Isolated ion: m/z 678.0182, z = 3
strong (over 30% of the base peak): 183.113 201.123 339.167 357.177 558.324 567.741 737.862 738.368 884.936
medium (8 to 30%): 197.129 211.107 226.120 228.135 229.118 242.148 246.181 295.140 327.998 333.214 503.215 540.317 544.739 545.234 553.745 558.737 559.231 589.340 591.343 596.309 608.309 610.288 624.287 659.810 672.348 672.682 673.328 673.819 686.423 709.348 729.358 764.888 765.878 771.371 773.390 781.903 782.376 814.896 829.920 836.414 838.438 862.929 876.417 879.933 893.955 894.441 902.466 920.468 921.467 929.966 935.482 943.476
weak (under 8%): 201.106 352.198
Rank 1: EVQLQQSGPELVKPGASVK, carrying a calcium ion in place of two protons (+37.947 Da) at an undetermined site
Estimated probability: 0.90
Precursor neutral mass: 2031.033 Da
Peak assignments: 246.181 (y2 +VK), 333.214 (y3 +S), 558.324 (y6 +PGA), 686.423 (y7 +K), 781.903 (y15++), 838.438 (y16++ +L), 902.466 (y17++ +Q), 229.118 (b2 +EV), 357.177 (b3 +Q), 737.862 (b13++), 814.896 (b15++ +PG), 943.476 (b18++ +ASV), 540.317 (y6-H2O), 773.390 (y15-NH3++), 829.920 (y16-NH3++), 893.955 (y17-NH3++), 211.107 (b2-H2O), 339.167 (b3-H2O), 709.348 (b6-NH3), 729.358 (b13-NH3++), 884.936 (b17-H2O++), 201.123 (a2), 672.348 (prec-NH3+++), 226.120 (int PGA), 228.135 (int VQ), 242.148 (int QL), 672.682 (prec-NH3+++ isotope), 738.368 (b13++ isotope)

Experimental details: The peptides come from proteins digested with trypsin. These are HCD spectra acquired on Q Exactive.